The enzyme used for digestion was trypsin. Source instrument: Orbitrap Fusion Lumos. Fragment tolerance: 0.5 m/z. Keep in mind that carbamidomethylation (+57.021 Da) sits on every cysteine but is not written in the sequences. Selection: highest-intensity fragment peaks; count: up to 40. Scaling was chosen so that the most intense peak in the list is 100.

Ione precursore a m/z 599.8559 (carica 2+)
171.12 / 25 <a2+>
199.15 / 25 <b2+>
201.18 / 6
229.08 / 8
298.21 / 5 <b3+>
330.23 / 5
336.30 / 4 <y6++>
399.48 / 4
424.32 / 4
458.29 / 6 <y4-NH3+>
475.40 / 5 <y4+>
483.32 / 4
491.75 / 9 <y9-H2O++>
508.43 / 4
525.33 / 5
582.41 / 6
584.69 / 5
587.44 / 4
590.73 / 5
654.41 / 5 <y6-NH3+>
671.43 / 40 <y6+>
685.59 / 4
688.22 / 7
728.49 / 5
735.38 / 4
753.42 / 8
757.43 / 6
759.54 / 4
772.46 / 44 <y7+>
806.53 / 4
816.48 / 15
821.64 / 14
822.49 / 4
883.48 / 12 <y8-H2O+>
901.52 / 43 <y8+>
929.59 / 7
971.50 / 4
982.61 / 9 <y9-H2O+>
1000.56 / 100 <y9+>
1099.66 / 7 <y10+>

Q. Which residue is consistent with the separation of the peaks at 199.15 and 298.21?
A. Subtraction gives 99.06, which matches the residue mass of valine (V) (99.07).

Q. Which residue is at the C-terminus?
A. K, lysine.

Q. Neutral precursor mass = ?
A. With 1.00728 as the proton mass, (m/z − 1.00728) × 2 = 1197.697 Da.

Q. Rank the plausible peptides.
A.
1. VVVETPVNLTK [0.99]

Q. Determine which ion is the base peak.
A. The identity of the m/z 1000.56 peak is y9+: the last 9 residues (VETPVNLTK), charge 1+.